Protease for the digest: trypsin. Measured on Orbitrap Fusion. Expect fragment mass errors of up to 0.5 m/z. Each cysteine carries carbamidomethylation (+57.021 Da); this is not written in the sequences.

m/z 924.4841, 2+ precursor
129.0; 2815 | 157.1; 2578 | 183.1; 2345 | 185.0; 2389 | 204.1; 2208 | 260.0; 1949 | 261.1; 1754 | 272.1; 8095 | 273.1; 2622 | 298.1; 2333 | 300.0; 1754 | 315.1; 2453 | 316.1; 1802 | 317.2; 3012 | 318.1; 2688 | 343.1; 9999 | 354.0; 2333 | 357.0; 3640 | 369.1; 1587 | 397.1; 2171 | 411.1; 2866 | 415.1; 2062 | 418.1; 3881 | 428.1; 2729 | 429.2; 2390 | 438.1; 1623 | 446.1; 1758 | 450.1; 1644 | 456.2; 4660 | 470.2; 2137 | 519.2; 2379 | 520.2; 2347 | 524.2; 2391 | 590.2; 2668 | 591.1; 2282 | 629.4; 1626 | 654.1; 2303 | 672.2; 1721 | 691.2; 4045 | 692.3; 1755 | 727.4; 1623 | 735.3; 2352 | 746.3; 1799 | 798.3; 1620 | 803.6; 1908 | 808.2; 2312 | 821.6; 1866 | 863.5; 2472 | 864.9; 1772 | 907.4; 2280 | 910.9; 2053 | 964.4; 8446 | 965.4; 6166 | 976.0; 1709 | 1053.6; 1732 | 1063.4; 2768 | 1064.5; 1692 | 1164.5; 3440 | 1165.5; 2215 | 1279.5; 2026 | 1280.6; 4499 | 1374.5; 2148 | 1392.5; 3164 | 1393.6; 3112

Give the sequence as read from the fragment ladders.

Charge 2+ and m/z 924.4841 put the neutral mass of the precursor at 1846.954 Da.

We read the y series from the C-terminus, starting from water plus a proton (19.018):
y2 260.0: +241.0 = a gap (could be K/Q + L/I, in either order)
y3 317.2: +57.2 = G
y4 418.1: +100.9 = T
y5 519.2: +101.1 = T
y6 590.2: +71.0 = A
y7 691.2: +101.0 = T
y9 907.4: +216.2 = a gap (could be D + T, or E + S, in either order)
y10 964.4: +57.0 = G
y11 1063.4: +99.0 = V
y12 1164.5: +101.1 = T
y13 1279.5: +115.0 = D
y14 1392.5: +113.0 = L/I
From the final y ion to the full peptide (MH+): 455.5 = an unread stretch

b series, read from the N-terminus, beginning at a proton (1.007):
b 157.1: +156.1 = a gap (could be R, or G + V, in either order)
b 272.1: +115.0 = D
b 343.1: +71.0 = A
b 456.2: +113.1 = L/I

Reading, N- to C-terminus: [156.1]DALLDTVG[216.2]TATTG[241.0] (unresolved stretches are given as masses). Read L as L or I.

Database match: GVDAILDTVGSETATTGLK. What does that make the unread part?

156.1 = GV (calculated 156.090)
216.2 = SE (calculated 216.075)
241.0 = LK (calculated 241.179)
The whole peptide comes to 1846.952 Da, against 1846.954 measured.

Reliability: 0.99
What each peak is:
260.0,y2
317.2,y3
418.1,y4
519.2,y5
590.2,y6
691.2,y7
907.4,y9
964.4,y10
1063.4,y11
1164.5,y12
1279.5,y13
1392.5,y14
157.1,b2
272.1,b3
343.1,b4
456.2,b5
438.1,b5-H2O
315.1,a4
428.1,a5
129.0,a2 or y1-H2O
692.3,y7 13C
965.4,y10 13C
1064.5,y11 13C
1165.5,y12 13C
1393.6,y14 13C